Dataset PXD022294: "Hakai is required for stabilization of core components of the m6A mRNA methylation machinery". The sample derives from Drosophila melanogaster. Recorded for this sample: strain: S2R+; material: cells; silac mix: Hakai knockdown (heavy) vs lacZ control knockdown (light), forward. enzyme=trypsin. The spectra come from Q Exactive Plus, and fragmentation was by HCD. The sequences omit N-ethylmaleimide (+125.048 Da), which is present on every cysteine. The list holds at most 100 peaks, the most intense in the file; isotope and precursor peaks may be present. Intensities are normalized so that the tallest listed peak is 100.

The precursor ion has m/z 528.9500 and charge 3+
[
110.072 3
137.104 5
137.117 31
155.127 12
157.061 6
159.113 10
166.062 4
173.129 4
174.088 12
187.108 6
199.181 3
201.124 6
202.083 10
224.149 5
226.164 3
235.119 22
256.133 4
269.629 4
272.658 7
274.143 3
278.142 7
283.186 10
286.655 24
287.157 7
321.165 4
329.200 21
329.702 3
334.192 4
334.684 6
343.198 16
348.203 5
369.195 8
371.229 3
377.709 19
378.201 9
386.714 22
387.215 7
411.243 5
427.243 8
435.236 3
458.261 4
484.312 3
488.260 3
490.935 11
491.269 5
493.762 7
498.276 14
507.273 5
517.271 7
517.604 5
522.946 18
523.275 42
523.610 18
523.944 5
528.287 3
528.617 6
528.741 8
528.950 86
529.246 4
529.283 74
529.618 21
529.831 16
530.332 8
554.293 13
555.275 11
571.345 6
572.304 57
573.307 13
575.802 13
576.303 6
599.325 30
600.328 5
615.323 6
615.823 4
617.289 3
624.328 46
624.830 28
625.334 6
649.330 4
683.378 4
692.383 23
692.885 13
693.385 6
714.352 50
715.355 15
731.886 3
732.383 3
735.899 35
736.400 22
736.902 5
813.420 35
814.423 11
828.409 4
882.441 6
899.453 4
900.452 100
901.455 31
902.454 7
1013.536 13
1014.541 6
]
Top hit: NSK[Label:13C(6)15N(2)]PHISVDTSQGAK[Label:13C(6)15N(2)] 99%
Mass error: +2.7 ppm | Share of listed intensity explained: 89% | Bonds covered: 14 of 14 | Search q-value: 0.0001 | Taxon: Drosophila melanogaster
Fragment annotation:
- imm H, 110.072
- y1-H2O, 137.117
- y1, 155.127
- internal SV-CO, 159.113
- internal IS-CO, 173.129
- a2, 174.088
- internal SV, 187.108
- internal IS, 201.124
- b2, 202.083
- internal SK[Label:13C(6)15N(2)], 224.149
- y2, 226.164
- internal PH, 235.119
- b5-NH3 2+, 278.142
- y3, 283.186
- b5 2+, 286.655
- b5 2+ 13C, 287.157
- b3-NH3, 321.165
- b6-H2O 2+, 334.192
- b6-NH3 2+, 334.684
- b6 2+, 343.198
- internal PHI, 348.203
- internal K[Label:13C(6)15N(2)]PH, 371.229
- b7-H2O 2+, 377.709
- b7-NH3 2+, 378.201
- b7 2+, 386.714
- b7 2+ 13C, 387.215
- y4, 411.243
- b8-H2O 2+, 427.243
- internal PHIS, 435.236
- internal SK[Label:13C(6)15N(2)]PH, 458.261
- internal K[Label:13C(6)15N(2)]PHI, 484.312
- y14 3+, 490.935
- y14 3+ 13C, 491.269
- b9 2+, 493.762
- y5, 498.276
- y10 2+, 507.273
- precursor-H2O 3+, 522.946
- precursor-NH3 3+, 523.275
- precursor-NH3 3+ 13C, 523.610
- precursor-NH3 3+ 13C2, 523.944
- precursor 3+, 528.950
- precursor 3+ 13C, 529.283
- precursor 3+ 13C2, 529.618
- b5-H2O, 554.293
- b5-NH3, 555.275
- b5, 572.304
- b5 13C, 573.307
- y11 2+, 575.802
- y11 2+ 13C, 576.303
- y6, 599.325
- y6 13C, 600.328
- y12-H2O 2+, 615.323
- y12-H2O 2+ 13C, 615.823
- y12 2+, 624.328
- y12 2+ 13C, 624.830
- y12 2+ 13C2, 625.334
- internal PHISVD, 649.330
- y13-H2O 2+, 683.378
- y13 2+, 692.383
- y13 2+ 13C, 692.885
- y13 2+ 13C2, 693.385
- y7, 714.352
- y7 13C, 715.355
- y14 2+, 735.899
- y14 2+ 13C, 736.400
- y14 2+ 13C2, 736.902
- y8, 813.420
- y8 13C, 814.423
- y9-H2O, 882.441
- y9, 900.452
- y9 13C, 901.455
- y9 13C2, 902.454
- y10, 1013.536
- y10 13C, 1014.541